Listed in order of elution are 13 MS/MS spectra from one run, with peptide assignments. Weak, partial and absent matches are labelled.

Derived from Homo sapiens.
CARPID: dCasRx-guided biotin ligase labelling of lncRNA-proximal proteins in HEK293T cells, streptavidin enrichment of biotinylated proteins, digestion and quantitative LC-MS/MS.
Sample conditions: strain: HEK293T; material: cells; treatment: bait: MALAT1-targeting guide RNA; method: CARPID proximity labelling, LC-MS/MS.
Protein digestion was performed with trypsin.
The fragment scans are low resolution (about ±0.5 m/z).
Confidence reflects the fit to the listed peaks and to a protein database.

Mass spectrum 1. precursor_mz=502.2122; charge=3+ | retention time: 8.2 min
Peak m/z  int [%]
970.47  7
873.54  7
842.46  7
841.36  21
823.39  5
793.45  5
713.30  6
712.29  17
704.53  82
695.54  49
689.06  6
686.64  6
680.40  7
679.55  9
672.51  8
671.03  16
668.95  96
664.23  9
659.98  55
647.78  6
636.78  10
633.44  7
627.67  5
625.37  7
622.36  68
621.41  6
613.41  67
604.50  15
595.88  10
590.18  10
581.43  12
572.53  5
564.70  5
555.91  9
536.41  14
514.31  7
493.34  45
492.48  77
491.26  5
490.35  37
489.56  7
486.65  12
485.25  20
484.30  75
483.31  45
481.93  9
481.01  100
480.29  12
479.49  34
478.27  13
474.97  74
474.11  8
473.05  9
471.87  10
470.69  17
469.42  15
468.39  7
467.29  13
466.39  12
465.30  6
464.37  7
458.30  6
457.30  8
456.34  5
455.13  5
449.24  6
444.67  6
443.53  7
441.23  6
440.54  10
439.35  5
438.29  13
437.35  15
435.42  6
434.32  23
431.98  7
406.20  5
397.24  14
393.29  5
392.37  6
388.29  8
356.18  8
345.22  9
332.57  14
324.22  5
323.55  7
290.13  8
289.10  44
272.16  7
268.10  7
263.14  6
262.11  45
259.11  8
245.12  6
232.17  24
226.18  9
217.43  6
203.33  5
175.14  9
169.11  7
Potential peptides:
1. PAAGHTEESM(ox)TDDK | 99%
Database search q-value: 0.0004
Peptide ends: one end was not made by the enzyme
Fragment ions: 169.11: b2; 262.11: y2; 332.57: b7++; 388.29: b8-H2O++; 397.24: b8++; 434.32: b5; 435.42: b5 13C; 478.27: y4; 514.31: b10++; 536.41: y9++; 555.91: b11-H2O++; 613.41: b12-H2O++; 622.36: b12++; 625.37: y5; 633.44: y11++; 664.23: b7; 668.95: y12++; 704.53: y13++; 712.29: y6; 713.30: y6 13C; 793.45: b8; 841.36: y7; 842.46: y7 13C; 970.47: y8

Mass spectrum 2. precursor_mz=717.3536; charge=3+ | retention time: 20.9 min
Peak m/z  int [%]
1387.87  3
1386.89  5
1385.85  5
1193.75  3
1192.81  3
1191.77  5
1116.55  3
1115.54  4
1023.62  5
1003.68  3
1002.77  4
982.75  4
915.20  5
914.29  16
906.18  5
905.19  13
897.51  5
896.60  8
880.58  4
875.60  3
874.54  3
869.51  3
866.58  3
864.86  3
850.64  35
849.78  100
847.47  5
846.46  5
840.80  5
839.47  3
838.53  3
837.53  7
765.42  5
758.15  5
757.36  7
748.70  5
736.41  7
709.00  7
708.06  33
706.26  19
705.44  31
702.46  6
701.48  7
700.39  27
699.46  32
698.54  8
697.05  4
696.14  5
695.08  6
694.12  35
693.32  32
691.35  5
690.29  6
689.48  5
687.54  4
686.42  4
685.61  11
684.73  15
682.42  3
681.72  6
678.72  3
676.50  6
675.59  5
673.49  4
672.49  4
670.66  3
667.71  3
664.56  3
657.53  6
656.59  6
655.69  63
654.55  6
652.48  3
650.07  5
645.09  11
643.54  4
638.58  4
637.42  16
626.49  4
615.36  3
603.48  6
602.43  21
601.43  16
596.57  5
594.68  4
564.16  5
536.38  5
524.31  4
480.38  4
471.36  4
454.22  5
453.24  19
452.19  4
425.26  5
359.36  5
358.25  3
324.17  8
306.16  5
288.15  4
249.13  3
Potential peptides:
1. GQ(deam)HEPSKPPPAGETVTGGFGAK | 95%
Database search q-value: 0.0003
Fragment ions: 306.16: b3-H2O; 324.17: b3; 453.24: b4; 454.22: b4 13C; 536.38: y6; 637.42: y7; 638.58: y7 13C; 645.09: y14++; 655.69: y20+++; 684.73: y15-H2O++ or y15-NH3++; 693.32: y15++; 708.06: b14++; 736.41: y8; 765.42: b7; 837.53: y9; 838.53: y9 13C; 849.78: y18++; 905.19: y19-H2O++; 914.29: y19++; 1023.62: y11; 1385.85: y15; 1386.89: y15 13C

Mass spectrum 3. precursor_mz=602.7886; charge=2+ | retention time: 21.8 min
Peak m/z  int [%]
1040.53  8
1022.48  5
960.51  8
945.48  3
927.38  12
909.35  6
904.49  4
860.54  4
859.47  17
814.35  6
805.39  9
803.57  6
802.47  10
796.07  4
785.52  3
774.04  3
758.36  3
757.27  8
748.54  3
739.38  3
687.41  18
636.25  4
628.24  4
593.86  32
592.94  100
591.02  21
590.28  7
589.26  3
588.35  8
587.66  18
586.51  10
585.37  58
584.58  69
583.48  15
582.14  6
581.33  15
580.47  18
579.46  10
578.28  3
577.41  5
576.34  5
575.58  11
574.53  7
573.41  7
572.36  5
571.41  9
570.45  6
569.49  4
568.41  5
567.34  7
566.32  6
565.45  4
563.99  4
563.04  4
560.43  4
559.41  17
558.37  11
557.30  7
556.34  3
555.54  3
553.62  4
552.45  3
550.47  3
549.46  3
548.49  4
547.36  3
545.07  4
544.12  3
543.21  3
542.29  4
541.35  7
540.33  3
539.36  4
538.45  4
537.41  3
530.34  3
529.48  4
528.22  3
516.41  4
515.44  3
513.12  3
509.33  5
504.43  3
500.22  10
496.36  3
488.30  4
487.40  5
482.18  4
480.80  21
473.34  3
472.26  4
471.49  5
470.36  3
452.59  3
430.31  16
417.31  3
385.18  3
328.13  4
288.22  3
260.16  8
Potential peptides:
1. EDTGDQQ(deam)GLLK | 85%
2. EDTGDQ(deam)QGLLK | 10%
The site of the modification is ambiguous.
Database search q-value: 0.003
Fragment ions (best match): 260.16: y2; 328.13: b3-H2O; 385.18: b4-H2O; 430.31: y4; 480.80: y9++; 500.22: b5-H2O; 559.41: y5; 560.43: y5 13C; 628.24: b6-H2O; 687.41: y6; 757.27: b7-H2O; 802.47: y7; 803.57: y7 13C; 814.35: b8-H2O; 859.47: y8; 860.54: y8 13C; 927.38: b9-H2O; 945.48: b9; 960.51: y9; 1040.53: b10-H2O

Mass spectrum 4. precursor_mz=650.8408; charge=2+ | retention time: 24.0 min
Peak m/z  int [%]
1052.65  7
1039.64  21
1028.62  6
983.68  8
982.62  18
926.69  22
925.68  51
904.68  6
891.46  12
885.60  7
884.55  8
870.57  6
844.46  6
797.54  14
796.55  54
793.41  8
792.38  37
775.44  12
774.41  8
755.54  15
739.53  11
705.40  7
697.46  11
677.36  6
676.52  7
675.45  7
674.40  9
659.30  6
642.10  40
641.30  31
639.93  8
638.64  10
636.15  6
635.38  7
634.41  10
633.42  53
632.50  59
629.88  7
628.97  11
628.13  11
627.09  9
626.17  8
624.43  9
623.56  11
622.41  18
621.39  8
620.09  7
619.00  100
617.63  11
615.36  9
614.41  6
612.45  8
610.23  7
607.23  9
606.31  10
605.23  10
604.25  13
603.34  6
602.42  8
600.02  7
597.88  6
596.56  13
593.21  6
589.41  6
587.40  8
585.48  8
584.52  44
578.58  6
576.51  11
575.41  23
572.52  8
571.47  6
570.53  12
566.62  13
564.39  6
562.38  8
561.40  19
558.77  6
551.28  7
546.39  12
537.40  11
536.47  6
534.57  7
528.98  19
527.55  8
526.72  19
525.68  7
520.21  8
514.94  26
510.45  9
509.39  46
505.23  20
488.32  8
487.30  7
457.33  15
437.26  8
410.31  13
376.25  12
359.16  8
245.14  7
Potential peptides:
1. KPALVSTVEGGQD | 99%
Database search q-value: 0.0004
Peptide ends: one end was not made by the enzyme
Fragment ions: 245.14: y2-NH3; 359.16: y4-NH3; 376.25: y4; 410.31: b4; 487.30: y5-H2O; 505.23: y5; 509.39: b5; 510.45: b5 13C; 584.52: b12++; 596.56: b6; 604.25: y6; 642.10: parent-H2O++; 697.46: b7; 705.40: y7; 774.41: y8-H2O; 792.38: y8; 793.41: y8 13C; 796.55: b8; 797.54: b8 13C; 891.46: y9; 925.68: b9; 926.69: b9 13C; 982.62: b10; 983.68: b10 13C; 1039.64: b11

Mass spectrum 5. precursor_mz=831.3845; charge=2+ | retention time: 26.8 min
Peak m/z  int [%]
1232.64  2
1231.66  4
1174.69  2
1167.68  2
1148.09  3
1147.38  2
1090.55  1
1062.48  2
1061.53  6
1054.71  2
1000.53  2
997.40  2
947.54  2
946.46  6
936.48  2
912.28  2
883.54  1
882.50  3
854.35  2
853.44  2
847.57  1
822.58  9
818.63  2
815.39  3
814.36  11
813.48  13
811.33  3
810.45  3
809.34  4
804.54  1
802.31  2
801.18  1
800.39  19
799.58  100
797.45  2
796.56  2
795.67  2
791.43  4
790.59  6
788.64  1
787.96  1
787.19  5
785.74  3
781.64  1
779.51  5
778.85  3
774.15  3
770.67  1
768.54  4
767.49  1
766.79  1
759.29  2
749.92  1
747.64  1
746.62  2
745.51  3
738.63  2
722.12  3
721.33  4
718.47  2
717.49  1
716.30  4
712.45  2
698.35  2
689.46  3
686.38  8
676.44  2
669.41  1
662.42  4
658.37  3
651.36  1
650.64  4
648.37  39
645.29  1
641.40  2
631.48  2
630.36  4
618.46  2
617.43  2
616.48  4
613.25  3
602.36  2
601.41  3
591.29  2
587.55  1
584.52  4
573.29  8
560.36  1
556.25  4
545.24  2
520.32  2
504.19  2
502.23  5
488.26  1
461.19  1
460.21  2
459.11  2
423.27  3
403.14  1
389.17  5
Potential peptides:
1. M(diox)GPLGLDHM(ox)ASSIER | 40%
Fragment ions: 573.29: y5-H2O or a6; 601.41: b6; 662.42: y6; 698.35: b7-H2O; 716.30: b7; 717.49: b7 13C; 809.34: y7; 810.45: y7 13C; 822.58: parent-H2O++; 946.46: y8; 947.54: y8 13C; 1000.53: b9; 1061.53: y9; 1062.48: y9 13C; 1231.66: y11; 1232.64: y11 13C

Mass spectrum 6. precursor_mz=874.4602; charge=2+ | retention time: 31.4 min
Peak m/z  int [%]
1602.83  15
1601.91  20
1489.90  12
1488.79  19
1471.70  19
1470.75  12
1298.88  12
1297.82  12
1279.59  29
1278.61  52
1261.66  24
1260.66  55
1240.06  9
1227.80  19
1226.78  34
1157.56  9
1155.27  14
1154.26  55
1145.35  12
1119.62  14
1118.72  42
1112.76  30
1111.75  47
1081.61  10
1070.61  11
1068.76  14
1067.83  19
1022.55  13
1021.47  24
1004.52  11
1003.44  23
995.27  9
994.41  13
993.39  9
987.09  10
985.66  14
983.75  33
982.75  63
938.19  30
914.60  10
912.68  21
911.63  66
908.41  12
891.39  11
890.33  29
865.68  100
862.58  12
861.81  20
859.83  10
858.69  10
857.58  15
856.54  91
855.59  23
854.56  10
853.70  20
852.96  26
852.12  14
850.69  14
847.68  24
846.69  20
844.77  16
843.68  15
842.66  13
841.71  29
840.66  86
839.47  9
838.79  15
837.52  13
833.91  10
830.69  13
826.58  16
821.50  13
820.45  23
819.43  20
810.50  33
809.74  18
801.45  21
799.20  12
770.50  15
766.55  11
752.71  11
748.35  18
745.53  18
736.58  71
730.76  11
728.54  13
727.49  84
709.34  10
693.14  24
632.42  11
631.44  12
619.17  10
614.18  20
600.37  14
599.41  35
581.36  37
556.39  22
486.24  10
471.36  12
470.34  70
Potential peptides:
1. Q(deam)FSSADEAALKEPIIK | 98%
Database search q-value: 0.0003
Fragment ions: 470.34: y4; 471.36: y4 13C; 556.39: y10++; 581.36: y5-H2O; 599.41: y5; 600.37: y5 13C; 693.14: y13++; 727.49: y6; 728.54: y6 13C; 736.58: y14++; 748.35: b7-H2O; 819.43: b8-H2O; 840.66: y7; 841.71: y7 13C; 865.68: parent-H2O++; 890.33: b9-H2O; 908.41: b9; 911.63: y8; 912.68: y8 13C; 982.75: y9; 983.75: y9 13C; 1003.44: b10-H2O; 1004.52: b10-H2O 13C; 1021.47: b10; 1022.55: b10 13C; 1111.75: y10; 1112.76: y10 13C; 1226.78: y11; 1227.80: y11 13C; 1260.66: b12-H2O; 1261.66: b12-H2O 13C; 1278.61: b12; 1279.59: b12 13C; 1297.82: y12; 1298.88: y12 13C; 1470.75: b14-H2O; 1471.70: b14-NH3 or y14; 1488.79: b14; 1489.90: b14 13C; 1601.91: b15 or y15-NH3

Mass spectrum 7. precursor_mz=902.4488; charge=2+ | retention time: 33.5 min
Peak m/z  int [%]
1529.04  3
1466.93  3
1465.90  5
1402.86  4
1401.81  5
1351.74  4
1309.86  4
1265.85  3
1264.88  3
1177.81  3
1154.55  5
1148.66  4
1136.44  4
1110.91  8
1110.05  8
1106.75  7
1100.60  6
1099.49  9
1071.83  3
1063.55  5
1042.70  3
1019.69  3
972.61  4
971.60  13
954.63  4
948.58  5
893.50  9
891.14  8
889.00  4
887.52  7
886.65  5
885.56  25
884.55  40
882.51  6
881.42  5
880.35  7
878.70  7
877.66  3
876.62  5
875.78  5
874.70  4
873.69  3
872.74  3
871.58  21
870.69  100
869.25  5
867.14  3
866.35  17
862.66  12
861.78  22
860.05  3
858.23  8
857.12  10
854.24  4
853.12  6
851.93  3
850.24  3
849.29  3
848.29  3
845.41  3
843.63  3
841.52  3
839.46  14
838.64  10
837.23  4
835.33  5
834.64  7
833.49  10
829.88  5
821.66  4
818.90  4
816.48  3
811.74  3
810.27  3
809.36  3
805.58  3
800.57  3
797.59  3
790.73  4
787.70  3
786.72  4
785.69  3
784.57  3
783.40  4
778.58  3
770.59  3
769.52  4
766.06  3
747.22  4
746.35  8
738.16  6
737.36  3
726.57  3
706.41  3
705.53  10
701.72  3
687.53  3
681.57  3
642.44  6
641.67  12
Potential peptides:
1. PAAVNSSASADKPLSNM(ox)K | 98%
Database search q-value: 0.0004
Peptide ends: one end was not made by the enzyme
Fragment ions: 681.57: b8-NH3; 687.53: y6-H2O; 705.53: y6; 706.41: y6 13C; 833.49: y7; 834.64: y7 13C; 838.64: b10-H2O; 839.46: b10-NH3; 893.50: parent-H2O++; 948.58: y8; 954.63: b11-NH3; 971.60: b11; 972.61: b11 13C; 1019.69: y9; 1099.49: b12; 1100.60: b12 13C; 1106.75: y10; 1177.81: y11; 1309.86: b14; 1351.74: y13; 1465.90: y14; 1466.93: y14 13C

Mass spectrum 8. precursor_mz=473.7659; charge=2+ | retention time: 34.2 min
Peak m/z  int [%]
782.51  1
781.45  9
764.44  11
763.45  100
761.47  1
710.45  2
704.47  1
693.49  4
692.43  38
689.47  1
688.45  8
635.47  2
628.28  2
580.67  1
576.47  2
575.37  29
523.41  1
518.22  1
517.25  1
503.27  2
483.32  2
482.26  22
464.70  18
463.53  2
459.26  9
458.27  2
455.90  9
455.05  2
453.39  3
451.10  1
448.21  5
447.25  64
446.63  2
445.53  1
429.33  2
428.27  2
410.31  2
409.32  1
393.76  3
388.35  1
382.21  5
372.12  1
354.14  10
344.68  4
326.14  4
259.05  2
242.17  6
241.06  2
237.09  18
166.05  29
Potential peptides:
1. EELKPIAF | 99%
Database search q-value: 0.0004
Peptide ends: one end was not made by the enzyme
Fragment ions: 166.05: y1; 237.09: y2; 259.05: b2; 344.68: y6++; 354.14: b3-H2O; 447.25: y4; 448.21: y4 13C; 464.70: parent-H2O++; 482.26: b4-H2O; 575.37: y5; 576.47: y5 13C; 688.45: y6; 689.47: y6 13C; 692.43: b6-H2O; 763.45: b7-H2O; 781.45: b7; 782.51: b7 13C

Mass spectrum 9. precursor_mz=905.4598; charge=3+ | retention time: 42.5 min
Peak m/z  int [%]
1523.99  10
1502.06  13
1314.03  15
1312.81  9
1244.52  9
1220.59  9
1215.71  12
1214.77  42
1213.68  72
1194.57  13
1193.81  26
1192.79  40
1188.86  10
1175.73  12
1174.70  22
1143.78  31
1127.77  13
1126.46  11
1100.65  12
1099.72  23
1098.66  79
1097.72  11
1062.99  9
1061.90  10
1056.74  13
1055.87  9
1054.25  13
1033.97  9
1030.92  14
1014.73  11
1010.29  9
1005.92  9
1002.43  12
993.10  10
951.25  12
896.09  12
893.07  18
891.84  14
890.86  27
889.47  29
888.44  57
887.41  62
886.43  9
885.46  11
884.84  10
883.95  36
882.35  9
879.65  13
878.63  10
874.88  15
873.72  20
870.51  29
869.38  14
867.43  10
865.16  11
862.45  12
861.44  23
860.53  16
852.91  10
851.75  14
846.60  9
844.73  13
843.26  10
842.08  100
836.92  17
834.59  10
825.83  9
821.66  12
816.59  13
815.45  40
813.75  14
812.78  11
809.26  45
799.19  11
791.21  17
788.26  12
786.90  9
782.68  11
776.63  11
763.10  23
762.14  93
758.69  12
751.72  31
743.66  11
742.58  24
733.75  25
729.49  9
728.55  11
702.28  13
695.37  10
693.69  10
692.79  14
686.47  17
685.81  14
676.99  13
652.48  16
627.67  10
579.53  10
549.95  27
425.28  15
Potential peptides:
1. IDSIPHLNNSTPLVDPSVYGYGVQ(deam)K | 75%
Fragment ions: 652.48: y6; 751.72: b14++; 762.14: y14++; 809.26: b15++; 812.78: y15++; 815.45: y7; 816.59: y7 13C; 1098.66: y10; 1099.72: y10 13C; 1143.78: y21++; 1174.70: b11-H2O; 1175.73: b11-H2O 13C; 1192.79: b11; 1193.81: b11 13C; 1213.68: y11; 1214.77: y11 13C; 1312.81: y12

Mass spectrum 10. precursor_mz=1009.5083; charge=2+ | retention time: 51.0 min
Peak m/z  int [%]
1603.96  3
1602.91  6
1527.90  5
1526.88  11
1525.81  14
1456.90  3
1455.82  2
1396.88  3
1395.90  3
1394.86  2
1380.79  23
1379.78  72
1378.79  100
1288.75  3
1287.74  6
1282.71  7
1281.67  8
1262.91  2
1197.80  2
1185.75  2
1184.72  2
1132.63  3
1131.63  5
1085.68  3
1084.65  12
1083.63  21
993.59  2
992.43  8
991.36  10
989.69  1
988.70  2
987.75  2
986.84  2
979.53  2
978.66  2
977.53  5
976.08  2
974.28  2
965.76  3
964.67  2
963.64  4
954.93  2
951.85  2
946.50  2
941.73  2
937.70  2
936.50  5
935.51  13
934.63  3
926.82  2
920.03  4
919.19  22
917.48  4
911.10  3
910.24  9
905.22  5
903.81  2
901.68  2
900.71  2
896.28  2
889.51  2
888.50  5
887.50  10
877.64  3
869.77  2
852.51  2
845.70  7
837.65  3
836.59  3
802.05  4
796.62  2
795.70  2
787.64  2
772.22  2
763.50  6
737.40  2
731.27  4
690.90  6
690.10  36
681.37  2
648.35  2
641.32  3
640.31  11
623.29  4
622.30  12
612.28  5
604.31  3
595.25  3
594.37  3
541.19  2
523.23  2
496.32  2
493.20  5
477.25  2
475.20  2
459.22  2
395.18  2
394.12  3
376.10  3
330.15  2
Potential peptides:
1. YTEVFPPTPVRPAFSFY | 99%
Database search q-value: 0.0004
Peptide ends: one end was not made by the enzyme
Fragment ions: 394.12: b3; 493.20: b4; 612.28: a5; 622.30: b5-H2O; 640.31: b5; 641.32: b5 13C; 690.10: y12++; 731.27: y6; 763.50: y13++; 877.64: y15++; 887.50: y7; 888.50: y7 13C; 910.24: b16-H2O++; 917.48: b8-H2O; 919.19: b16++ or y16-H2O++; 935.51: b8; 936.50: b8 13C; 1083.63: y9; 1084.65: y9 13C; 1131.63: b10; 1132.63: b10 13C; 1184.72: y10; 1185.75: y10 13C; 1281.67: y11; 1282.71: y11 13C; 1287.74: b11; 1288.75: b11 13C; 1378.79: y12; 1379.78: y12 13C; 1455.82: b13; 1525.81: y13; 1526.88: y13 13C; 1602.91: b14; 1603.96: b14 13C

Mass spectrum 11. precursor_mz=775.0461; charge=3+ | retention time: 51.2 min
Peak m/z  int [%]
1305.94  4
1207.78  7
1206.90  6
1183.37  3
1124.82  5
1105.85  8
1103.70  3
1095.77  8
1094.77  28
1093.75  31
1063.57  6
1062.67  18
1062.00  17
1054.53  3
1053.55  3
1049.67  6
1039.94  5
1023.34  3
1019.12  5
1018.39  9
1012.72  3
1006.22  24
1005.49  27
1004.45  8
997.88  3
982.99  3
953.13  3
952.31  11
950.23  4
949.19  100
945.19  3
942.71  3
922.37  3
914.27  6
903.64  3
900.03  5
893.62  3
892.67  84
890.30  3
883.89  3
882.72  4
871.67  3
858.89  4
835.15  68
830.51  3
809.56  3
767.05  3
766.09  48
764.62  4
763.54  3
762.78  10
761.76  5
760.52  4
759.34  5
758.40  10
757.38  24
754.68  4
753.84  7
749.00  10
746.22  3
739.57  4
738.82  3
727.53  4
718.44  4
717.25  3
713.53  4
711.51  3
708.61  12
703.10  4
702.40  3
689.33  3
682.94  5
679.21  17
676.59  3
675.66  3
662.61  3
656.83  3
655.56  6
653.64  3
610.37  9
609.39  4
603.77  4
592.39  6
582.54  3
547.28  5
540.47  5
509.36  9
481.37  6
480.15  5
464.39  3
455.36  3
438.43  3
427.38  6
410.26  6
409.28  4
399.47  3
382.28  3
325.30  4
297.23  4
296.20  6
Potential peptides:
1. ISLLLDPGSFVESDM(diox)FVEHR | 30%
Fragment ions: 427.38: b4; 708.61: y18+++; 749.00: y12-H2O++; 809.56: b8; 835.15: y14++; 892.67: b16++ or y15++; 949.19: y16++; 1005.49: y17++; 1062.00: y18++; 1105.85: y19++

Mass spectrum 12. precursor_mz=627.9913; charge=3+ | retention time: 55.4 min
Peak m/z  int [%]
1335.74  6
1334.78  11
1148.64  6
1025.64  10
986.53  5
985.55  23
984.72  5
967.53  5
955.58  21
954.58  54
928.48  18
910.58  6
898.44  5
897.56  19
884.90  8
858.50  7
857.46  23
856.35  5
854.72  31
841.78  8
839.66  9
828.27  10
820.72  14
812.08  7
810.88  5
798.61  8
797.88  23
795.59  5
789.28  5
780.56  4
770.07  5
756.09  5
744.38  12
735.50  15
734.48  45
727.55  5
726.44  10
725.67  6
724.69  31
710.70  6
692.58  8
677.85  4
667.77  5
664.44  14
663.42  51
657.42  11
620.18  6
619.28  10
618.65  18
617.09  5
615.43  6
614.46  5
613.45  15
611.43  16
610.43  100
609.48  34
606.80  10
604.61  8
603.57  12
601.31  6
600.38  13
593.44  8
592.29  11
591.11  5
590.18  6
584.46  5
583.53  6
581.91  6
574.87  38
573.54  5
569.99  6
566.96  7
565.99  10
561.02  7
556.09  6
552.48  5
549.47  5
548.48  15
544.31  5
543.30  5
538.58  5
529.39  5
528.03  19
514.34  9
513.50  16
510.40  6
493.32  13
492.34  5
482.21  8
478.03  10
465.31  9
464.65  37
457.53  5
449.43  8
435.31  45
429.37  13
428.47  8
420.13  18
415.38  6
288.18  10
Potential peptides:
1. IQ(deam)EGVESLAGYADIFLR | 95%
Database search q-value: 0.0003
Fragment ions: 288.18: y2; 429.37: b8++ or b4; 435.31: y3; 449.43: y7++; 464.65: b9++; 478.03: y8++; 493.32: b10++; 513.50: y9++; 548.48: y4; 549.47: y4 13C; 565.99: b11-H2O++; 569.99: y10++; 574.87: b11++; 610.43: b12++; 613.45: y11++; 657.42: b6; 663.42: y5; 664.44: y5 13C; 677.85: y12++; 724.69: b14++; 726.44: b7-H2O; 734.48: y6; 735.50: y6 13C; 744.38: b7; 756.09: y14++; 797.88: b15++; 820.72: y15++; 854.72: b16++; 857.46: b8; 858.50: b8 13C; 884.90: y16++; 897.56: y7; 898.44: y7 13C; 928.48: b9; 954.58: y8; 955.58: y8 13C; 967.53: b10-H2O; 985.55: b10; 986.53: b10 13C; 1025.64: y9; 1148.64: b11; 1334.78: b13; 1335.74: b13 13C

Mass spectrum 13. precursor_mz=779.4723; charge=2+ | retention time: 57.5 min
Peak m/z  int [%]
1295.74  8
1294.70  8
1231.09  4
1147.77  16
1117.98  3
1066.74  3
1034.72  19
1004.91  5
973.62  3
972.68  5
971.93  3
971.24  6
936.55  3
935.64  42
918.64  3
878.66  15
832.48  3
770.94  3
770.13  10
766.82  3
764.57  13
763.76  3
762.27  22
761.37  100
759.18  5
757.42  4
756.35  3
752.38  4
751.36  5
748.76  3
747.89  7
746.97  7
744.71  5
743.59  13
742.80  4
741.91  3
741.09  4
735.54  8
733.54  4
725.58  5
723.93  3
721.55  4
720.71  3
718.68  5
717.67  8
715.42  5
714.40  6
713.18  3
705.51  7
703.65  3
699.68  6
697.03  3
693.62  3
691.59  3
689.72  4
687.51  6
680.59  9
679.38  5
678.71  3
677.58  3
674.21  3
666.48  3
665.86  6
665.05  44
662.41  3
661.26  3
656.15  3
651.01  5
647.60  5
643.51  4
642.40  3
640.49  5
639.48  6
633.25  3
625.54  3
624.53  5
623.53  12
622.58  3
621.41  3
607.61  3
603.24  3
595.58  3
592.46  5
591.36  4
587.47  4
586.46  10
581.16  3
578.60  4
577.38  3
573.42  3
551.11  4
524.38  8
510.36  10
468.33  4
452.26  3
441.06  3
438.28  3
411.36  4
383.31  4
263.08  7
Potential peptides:
1. ALLIIVGNPLLLGHD | 99%
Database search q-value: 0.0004
Peptide ends: one end was not made by the enzyme
Fragment ions: 411.36: b4; 595.58: a6; 623.53: b6; 624.53: b6 13C; 680.59: b7; 764.57: y7; 878.66: y8; 935.64: y9; 936.55: y9 13C; 1004.91: b10; 1034.72: y10; 1117.98: b11; 1147.77: y11; 1231.09: b12